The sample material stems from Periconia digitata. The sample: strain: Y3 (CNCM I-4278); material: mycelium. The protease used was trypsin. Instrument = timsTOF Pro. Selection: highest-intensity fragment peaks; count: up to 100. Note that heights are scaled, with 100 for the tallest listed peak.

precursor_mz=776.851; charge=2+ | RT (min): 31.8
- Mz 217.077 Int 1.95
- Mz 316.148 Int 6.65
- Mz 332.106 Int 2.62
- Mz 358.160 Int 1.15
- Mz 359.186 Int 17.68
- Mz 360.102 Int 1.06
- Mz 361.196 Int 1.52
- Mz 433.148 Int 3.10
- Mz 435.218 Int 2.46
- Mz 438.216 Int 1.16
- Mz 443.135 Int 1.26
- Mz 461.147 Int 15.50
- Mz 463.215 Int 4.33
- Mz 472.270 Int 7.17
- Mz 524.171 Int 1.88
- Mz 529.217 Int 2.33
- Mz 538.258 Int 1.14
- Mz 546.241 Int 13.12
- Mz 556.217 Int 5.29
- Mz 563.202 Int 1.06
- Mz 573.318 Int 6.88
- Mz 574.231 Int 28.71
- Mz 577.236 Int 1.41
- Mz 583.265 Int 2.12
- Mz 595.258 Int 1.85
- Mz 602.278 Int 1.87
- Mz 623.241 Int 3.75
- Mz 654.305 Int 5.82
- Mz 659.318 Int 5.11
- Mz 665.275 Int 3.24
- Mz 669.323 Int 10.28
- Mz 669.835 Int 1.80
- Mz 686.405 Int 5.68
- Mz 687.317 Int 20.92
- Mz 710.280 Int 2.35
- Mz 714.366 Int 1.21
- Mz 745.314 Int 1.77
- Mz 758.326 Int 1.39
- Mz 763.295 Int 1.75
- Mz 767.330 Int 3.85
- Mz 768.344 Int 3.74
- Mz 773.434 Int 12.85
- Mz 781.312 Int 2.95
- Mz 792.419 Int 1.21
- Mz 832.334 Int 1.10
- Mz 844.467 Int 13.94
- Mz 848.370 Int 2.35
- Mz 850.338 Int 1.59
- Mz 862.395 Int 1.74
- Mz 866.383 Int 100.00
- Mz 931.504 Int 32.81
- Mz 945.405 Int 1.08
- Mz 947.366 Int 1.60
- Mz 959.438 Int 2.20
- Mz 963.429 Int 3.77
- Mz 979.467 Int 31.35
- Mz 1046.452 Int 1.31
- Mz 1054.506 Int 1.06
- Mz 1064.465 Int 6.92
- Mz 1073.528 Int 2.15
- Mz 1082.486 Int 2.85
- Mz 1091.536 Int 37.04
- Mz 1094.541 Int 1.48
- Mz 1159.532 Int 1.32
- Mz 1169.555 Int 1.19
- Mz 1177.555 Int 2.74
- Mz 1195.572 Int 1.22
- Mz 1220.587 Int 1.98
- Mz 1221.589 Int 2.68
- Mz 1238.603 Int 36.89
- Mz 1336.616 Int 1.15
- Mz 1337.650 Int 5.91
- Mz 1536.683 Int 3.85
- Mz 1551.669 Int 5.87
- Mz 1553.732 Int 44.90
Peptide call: TDDEIIPDAFDSSK
Match probability: 99%
Bonds covered: 7 of 13 | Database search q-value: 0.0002 | From protein: Catalase-peroxidase (katG, A0A9W4U6S2) | Measured neutral mass: 1551.687 Da | Stretches of unproven order: T1-D2, P7-D8, F10-K14
Fragment matches: 217.077 is b2 | 332.106 is b3 | 358.160 is int(DEI) | 360.102 is int(DDE) | 443.135 is b4-H2O | 461.147 is b4 | 556.217 is b5-H2O | 574.231 is b5 | 583.265 is y5 | 654.305 is y6 | 659.318 is a6 | 687.317 is b6 | 848.370 is y8-H2O | 866.383 is y8 | 979.467 is y9 | 1221.589 is y11 | 1336.616 is y12
Another precursor seems to contribute: TDVFC(cam)SASLTLPDK (2+, m/z 777.37): 316.148 is b3 | 463.215 is b4 | 472.270 is y4 | 573.318 is y5 | 623.241 is b5 | 686.405 is y6 | 710.280 is b6 | 773.434 is y7 | 781.312 is b7 | 844.467 is y8 | 931.504 is y9 | 1091.536 is y10 | 1238.603 is y11